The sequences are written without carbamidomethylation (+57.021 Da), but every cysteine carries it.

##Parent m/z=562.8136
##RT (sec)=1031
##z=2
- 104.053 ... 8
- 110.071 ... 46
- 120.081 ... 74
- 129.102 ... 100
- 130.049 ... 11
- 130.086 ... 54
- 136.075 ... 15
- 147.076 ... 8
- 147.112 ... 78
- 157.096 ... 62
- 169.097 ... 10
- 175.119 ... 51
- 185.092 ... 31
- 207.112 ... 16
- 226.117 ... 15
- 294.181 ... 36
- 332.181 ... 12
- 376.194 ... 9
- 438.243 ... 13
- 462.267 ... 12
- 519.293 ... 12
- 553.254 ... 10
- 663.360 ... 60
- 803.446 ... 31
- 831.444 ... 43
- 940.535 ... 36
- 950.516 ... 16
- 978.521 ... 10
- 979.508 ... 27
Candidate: SPPRPQPAFK (secure)
Mods: none | Molecular formula: C52H81N15O13 | Bond coverage: 6 of 9 | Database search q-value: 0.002 | Protein: Reticulon-4 (RTN4, Q9NQC3) | Protein positions: 15-24 | Cleavage: one end was not made by the enzyme | Order not fixed by the main ion series: P3-R4, P5-Q6, P7-A8
Labelled peaks:
m/z 120.081: immonium F
m/z 129.102: y_1-H2O
m/z 130.086: y_1-NH3
m/z 147.112: y_1
m/z 157.096: a_2
m/z 169.097: int PA
m/z 185.092: b_2
m/z 226.117: int PQ
m/z 294.181: y_2
m/z 332.181: b_6++
m/z 438.243: b_4
m/z 462.267: y_4
m/z 519.293: y_9++
m/z 663.360: b_6
m/z 803.446: a_8
m/z 831.444: b_8
m/z 940.535: y_8
m/z 950.516: a_9
m/z 978.521: b_9

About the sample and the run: The analysed material came from Homo sapiens. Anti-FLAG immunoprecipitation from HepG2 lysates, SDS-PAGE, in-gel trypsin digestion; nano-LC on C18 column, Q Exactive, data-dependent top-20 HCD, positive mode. Recorded for this sample: strain: HepG2; material: cells; genotype: FLAG-tagged Fam20C overexpression; extract: anti-FLAG immunoprecipitation, in-gel digest. Proteolysis was carried out with trypsin. Acquisition details: instrument Q Exactive, fragmentation HCD.